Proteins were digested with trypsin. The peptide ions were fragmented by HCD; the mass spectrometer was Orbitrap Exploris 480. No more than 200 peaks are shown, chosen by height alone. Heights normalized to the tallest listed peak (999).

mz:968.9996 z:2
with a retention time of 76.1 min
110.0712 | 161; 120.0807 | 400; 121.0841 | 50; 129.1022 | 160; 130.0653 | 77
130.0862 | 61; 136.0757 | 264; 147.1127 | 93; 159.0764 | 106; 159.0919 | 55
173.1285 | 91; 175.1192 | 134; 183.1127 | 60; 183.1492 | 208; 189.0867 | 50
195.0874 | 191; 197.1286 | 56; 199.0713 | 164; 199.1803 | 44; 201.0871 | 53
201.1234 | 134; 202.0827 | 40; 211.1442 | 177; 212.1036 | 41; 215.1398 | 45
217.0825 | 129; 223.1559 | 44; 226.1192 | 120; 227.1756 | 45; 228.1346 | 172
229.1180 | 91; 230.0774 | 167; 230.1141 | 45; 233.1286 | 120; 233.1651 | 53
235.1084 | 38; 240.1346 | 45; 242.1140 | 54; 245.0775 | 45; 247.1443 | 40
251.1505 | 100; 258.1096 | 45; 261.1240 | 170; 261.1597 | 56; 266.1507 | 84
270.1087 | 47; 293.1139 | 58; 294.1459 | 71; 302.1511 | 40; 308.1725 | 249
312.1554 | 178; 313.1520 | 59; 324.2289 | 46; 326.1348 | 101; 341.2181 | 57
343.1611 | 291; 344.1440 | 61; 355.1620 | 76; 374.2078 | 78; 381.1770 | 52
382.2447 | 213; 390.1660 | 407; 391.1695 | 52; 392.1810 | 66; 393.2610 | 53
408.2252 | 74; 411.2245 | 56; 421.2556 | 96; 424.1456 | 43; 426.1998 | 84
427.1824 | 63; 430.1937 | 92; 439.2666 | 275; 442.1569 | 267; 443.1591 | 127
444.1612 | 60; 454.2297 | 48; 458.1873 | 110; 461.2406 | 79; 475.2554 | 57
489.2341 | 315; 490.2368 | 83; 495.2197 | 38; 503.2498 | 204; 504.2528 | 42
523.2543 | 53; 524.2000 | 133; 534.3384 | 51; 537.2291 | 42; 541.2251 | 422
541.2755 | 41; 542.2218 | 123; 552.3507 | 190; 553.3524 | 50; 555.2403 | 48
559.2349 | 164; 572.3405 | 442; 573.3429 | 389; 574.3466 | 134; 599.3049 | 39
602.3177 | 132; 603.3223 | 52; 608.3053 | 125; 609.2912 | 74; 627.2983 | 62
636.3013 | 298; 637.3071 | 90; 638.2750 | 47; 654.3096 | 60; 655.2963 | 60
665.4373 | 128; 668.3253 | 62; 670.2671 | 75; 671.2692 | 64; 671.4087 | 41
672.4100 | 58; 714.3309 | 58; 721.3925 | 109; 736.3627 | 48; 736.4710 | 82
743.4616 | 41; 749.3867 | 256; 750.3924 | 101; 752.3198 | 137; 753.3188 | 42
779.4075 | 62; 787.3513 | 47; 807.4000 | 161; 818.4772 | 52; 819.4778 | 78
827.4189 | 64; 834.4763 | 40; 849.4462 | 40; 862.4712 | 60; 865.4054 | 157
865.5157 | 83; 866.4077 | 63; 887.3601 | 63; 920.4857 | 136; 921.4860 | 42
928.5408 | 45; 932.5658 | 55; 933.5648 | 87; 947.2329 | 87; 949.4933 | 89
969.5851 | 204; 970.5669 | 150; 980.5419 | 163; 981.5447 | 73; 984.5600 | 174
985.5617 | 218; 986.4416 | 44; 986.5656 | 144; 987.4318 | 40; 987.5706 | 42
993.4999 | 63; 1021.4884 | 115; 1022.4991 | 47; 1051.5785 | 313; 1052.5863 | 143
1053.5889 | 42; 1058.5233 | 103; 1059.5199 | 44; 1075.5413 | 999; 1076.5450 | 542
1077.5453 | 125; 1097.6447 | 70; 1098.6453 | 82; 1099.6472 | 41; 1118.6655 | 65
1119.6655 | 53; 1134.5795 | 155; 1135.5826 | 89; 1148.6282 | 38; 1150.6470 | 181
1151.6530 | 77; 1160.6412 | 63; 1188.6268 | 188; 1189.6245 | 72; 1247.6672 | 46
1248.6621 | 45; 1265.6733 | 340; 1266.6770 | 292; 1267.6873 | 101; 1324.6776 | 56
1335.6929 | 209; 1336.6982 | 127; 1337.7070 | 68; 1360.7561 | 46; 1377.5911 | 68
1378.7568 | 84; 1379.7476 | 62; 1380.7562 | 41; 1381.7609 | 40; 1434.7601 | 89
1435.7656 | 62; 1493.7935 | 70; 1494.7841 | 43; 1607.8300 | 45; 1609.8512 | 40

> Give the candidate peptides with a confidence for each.
ESLNDIDVADEALLGHIL, probability 99%

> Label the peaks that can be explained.
imm(H) (110.0712), a2 (189.0867), b2-H2O (199.0713), b2 (217.0825), y2-H2O (227.1756), internal-LGH (308.1725), b3-H2O (312.1554), internal-LND (343.1611), internal-DID (344.1440), y3 (382.2447), y4-H2O (421.2556), b4-H2O (426.1998), b4-NH3 (427.1824), internal-SLND (430.1937), y4 (439.2666), internal-NDID (458.1873), b5-H2O (541.2251), y5 (552.3507), y5 iso1 (553.3524), b5 (559.2349), b6-H2O (654.3096), b6-NH3 (655.2963), y6 (665.4373), y7 (736.4710), b7 (787.3513), y8 (865.5157), y9 (980.5419), y9 iso1 (981.5447), y10 (1051.5785), y10 iso1 (1052.5863), y10 iso2 (1053.5889), y11 (1150.6470), y11 iso1 (1151.6530), y12-H2O (1247.6672), y12-H2O iso1 (1248.6621), y12 (1265.6733), y12 iso1 (1266.6770), y12 iso2 (1267.6873), y13-H2O (1360.7561), y13 (1378.7568), y14 (1493.7935), y14 iso1 (1494.7841), y15 (1607.8300)

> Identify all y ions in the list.
y3, y4, y5, y6, y7, y8, y9, y10, y11, y12, y13, y14 and y15.

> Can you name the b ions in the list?
b2, b5 and b7.

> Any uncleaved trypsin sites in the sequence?
No missed sites.

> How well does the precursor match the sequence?
Computed m/z 968.9967, giving +2.9 ppm error.